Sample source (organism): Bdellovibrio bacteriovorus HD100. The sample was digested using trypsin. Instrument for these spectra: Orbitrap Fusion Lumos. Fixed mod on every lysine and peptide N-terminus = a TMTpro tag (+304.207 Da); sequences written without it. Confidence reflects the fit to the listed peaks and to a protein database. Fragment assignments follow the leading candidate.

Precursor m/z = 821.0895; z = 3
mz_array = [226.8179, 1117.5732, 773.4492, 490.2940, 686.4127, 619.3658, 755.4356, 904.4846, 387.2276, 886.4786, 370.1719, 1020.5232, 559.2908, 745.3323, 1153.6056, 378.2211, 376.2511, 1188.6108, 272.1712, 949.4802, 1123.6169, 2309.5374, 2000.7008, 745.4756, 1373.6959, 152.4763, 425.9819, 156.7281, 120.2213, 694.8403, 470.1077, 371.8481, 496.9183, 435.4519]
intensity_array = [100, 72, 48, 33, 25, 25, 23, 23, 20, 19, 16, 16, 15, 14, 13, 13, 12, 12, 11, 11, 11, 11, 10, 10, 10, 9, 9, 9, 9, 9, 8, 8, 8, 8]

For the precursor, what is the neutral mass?
Take the m/z, subtract 1.00728, multiply what remains by 3, and you get 2460.247 Da.

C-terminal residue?
Arginine, i.e. R.

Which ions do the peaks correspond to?
ion	m/z
y_2 +PR	272.1712
y_5 +PLH	619.3658
y_8 +SNE	949.4802
y_9 +A	1020.5232
y_10 +P	1117.5732
y_10++	559.2908
y_11 +A	1188.6108
y_13 +GQ	1373.6959
b_1 +A	376.2511
b_3 +GG	490.2940
b_5 +PV	686.4127
b_6 +S	773.4492
b_7 +M	904.4846
b_6-H2O	755.4356
b_7-H2O	886.4786
internal PSGQ	370.1719

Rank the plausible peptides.
AGGPVSMPSGQAPASNEPLHPR (confidence 99%)

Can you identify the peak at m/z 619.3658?
m/z 619.3658 represents y_5, namely the last 5 residues (PLHPR), charge 1+.